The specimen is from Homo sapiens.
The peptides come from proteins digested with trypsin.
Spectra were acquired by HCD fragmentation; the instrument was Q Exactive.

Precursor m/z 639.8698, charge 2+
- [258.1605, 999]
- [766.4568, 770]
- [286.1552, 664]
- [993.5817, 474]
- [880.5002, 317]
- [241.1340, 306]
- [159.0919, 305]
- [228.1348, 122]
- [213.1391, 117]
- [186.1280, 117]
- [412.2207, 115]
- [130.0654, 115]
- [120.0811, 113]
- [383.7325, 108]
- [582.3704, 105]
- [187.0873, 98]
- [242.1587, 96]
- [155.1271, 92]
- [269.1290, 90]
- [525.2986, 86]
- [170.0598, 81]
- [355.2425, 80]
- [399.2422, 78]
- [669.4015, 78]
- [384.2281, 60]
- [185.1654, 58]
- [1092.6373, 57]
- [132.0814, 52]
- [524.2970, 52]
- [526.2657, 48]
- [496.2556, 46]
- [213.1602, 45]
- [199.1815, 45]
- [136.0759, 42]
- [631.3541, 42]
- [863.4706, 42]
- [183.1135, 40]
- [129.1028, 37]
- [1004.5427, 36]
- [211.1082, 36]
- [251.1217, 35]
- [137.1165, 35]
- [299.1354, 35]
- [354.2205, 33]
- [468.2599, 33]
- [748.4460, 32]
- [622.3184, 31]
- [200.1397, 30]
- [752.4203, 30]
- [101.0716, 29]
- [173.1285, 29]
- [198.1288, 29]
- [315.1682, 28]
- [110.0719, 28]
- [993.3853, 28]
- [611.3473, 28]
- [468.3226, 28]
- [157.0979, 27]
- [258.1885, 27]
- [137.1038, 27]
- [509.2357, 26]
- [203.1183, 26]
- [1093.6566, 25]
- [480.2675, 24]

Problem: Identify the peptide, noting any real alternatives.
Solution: WVINPSGGLISK(+8), probability 0.99

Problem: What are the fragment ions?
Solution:
258.1605 → a(2)
766.4568 → y(8)
286.1552 → b(2)
993.5817 → y(10)
880.5002 → y(9)
159.0919 → W immonium
228.1348 → internal IN
412.2207 → internal INPS
383.7325 → y(8) 2+
582.3704 → y(6)
242.1587 → y(2)
155.1271 → y(1)
355.2425 → y(3)
399.2422 → b(3)
669.4015 → y(7)
185.1654 → internal VI-CO
1092.6373 → y(11)
496.2556 → b(4)-NH3
213.1602 → internal VI
631.3541 → parent-NH3 2+
863.4706 → y(9)-NH3
137.1165 → y(1)-H2O
299.1354 → internal NPS
748.4460 → y(8)-H2O
200.1397 → internal IN-CO
315.1682 → internal SGGL
468.3226 → y(4)